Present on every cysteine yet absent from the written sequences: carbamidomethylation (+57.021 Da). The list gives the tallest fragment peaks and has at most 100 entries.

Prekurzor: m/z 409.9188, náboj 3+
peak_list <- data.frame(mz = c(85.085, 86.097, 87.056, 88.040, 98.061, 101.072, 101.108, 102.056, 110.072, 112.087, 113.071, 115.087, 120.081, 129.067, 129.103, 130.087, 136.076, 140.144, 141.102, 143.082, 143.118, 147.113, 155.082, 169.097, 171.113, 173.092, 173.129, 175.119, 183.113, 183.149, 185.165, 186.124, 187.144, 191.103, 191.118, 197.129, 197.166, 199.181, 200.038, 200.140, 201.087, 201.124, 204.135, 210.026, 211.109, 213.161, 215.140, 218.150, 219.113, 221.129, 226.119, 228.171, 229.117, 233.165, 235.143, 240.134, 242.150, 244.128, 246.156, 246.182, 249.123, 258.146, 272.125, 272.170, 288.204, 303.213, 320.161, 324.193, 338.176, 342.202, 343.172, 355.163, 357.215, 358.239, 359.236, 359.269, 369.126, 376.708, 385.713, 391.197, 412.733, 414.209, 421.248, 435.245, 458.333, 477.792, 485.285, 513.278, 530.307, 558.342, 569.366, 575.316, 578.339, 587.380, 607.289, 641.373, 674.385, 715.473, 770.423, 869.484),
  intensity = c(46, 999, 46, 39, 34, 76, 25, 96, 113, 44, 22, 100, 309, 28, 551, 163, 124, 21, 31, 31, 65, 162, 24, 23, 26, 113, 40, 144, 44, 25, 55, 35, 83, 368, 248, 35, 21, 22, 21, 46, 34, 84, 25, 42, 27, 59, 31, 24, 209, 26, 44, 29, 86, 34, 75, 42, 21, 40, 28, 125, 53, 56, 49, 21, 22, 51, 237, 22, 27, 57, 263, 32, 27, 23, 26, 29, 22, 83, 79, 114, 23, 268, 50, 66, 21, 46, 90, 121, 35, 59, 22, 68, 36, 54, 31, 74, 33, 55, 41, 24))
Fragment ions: {"y1": 147.113, "y2": 246.182, "y3": 359.269, "y4": 458.333, "b2": 186.124, "b7++": 342.202, "b8": 770.423, "b8++": 385.713, "b9": 869.484, "b9++": 435.245, "y1-H2O": 129.103, "y1-NH3": 130.087, "y2-H2O": 228.171, "b2-NH3": 169.097, "b8-H2O++": 376.708, "a1": 101.108, "ASV-H2O internal": 240.134, "ASV internal": 258.146, "immonium L/I": 86.097, "immonium Q": 101.072}
Best candidate: KGVQQAASVLVK [80%]

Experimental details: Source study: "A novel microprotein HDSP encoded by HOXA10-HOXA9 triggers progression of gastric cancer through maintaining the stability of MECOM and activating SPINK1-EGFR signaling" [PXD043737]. The analysed material came from Homo sapiens. Digestion was done with trypsin. Fragmentation was carried out by HCD, with Q Exactive HF as the instrument.